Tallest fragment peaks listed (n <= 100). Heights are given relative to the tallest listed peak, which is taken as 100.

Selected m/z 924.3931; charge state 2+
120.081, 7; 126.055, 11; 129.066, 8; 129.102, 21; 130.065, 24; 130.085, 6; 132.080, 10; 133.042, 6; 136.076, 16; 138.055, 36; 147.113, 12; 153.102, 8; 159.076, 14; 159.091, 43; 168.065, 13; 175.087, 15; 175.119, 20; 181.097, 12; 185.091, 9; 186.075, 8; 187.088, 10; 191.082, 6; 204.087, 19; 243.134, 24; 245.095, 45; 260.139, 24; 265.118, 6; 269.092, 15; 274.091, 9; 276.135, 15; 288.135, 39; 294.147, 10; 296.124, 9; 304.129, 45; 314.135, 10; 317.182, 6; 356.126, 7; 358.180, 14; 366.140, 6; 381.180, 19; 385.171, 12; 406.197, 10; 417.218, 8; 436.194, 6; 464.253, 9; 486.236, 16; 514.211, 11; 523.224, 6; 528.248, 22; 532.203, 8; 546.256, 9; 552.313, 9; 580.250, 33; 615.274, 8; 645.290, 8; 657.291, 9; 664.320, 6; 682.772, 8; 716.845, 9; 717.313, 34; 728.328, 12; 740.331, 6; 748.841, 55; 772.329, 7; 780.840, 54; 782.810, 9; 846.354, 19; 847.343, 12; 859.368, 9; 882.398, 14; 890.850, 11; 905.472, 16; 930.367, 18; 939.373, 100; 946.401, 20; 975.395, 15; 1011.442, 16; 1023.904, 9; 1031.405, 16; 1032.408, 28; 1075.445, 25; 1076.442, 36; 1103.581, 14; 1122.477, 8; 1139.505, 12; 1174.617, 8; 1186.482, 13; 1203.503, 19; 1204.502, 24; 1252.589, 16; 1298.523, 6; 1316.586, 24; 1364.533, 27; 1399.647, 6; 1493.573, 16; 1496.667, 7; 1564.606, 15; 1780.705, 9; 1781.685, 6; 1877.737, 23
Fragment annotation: imm. F = 120.081 | y1-H2O = 129.102 | y1-NH3 = 130.085 | y1 = 147.113 | b2 = 159.076 | y2 = 294.147 | y3-CH4SO = 317.182 | y3 = 381.180 | b4 = 385.171 | y4-CH4SO = 464.253 | y4 = 528.248 | b5 = 532.203 | b6 = 645.290 | y5 = 657.291 | y6 = 728.328 | y13-CH4SO(2+) = 748.841 | y13-NH3(2+) = 772.329 | y13(2+) = 780.840 | y7 = 859.368 | y8-CH4SO = 882.398 | y8 = 946.401 | y9-CH4SO = 1011.442 | y9 = 1075.445 | y10-CH4SO = 1139.505 | y10-NH3 = 1186.482 | y10 = 1203.503 | y10 13C = 1204.502 | y11-CH4SO = 1252.589 | y11 = 1316.586 | y13-CH4SO = 1496.667
Leading candidate: TGEPM(+15.99)LQESMAEFSM(+15.99)K - firm
Mods: oxidation on M5 and oxidation on M15
Precursor error: -3.8 ppm
Bond coverage: 14 of 15
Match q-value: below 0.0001
Organism: Dicentrarchus labrax
Observed mass: 1846.772 Da
Residues the ladder does not order: T1-G2

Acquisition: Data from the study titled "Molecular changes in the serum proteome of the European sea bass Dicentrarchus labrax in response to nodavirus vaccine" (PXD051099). Organism(s): Dicentrarchus labrax. Recorded for this sample: material: blood serum. The peptides come from proteins digested with trypsin. Acquisition instrument: Orbitrap Exploris 480.